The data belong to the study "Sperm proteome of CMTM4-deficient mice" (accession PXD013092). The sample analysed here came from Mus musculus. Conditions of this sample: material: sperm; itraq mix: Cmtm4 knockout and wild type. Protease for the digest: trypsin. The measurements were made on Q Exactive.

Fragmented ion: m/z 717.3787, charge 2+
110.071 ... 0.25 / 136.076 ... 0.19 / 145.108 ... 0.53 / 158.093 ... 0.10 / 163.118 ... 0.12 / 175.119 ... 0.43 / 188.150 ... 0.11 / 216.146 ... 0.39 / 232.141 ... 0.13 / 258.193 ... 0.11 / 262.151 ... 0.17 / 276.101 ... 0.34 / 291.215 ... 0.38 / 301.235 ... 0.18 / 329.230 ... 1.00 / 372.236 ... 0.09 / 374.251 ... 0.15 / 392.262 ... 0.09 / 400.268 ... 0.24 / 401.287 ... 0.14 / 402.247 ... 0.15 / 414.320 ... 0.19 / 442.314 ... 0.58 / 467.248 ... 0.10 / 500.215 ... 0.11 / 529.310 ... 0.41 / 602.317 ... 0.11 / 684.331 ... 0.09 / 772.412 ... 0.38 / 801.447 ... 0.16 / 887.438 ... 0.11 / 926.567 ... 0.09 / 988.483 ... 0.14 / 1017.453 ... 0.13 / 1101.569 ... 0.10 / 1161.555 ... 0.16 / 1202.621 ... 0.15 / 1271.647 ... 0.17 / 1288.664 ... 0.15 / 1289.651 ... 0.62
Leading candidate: [iTRAQ4plex]-STLTDSLVC[Carbamidomethyl]K[iTRAQ4plex] with a sodium ion in place of a proton (+21.982 Da); the site is not settled
Chance of being right: 0.90
Protein: Elongation factor 2 (Eef2, P58252)
Observed mass: 1432.743 Da
Explained peaks:
110.071 ... 0.25 (none) / 136.076 ... 0.19 (none) / 145.108 ... 0.53 (cleaved tag) / 158.093 ... 0.10 (none) / 163.118 ... 0.12 (none) / 175.119 ... 0.43 (none) / 188.150 ... 0.11 (none) / 216.146 ... 0.39 (none) / 232.141 ... 0.13 (b1) / 258.193 ... 0.11 (none) / 262.151 ... 0.17 (none) / 276.101 ... 0.34 (none) / 291.215 ... 0.38 (y1) / 301.235 ... 0.18 (none) / 329.230 ... 1.00 (none) / 372.236 ... 0.09 (none) / 374.251 ... 0.15 (none) / 392.262 ... 0.09 (none) / 400.268 ... 0.24 (none) / 401.287 ... 0.14 (none) / 402.247 ... 0.15 (none) / 414.320 ... 0.19 (none) / 442.314 ... 0.58 (none) / 467.248 ... 0.10 (none) / 500.215 ... 0.11 (none) / 529.310 ... 0.41 (b4-H2O) / 602.317 ... 0.11 (none) / 684.331 ... 0.09 (b5) / 772.412 ... 0.38 (none) / 801.447 ... 0.16 (none) / 887.438 ... 0.11 (y6) / 926.567 ... 0.09 (none) / 988.483 ... 0.14 (y7) / 1017.453 ... 0.13 (none) / 1101.569 ... 0.10 (y8) / 1161.555 ... 0.16 (none) / 1202.621 ... 0.15 (y9) / 1271.647 ... 0.17 (none) / 1288.664 ... 0.15 (none) / 1289.651 ... 0.62 (none)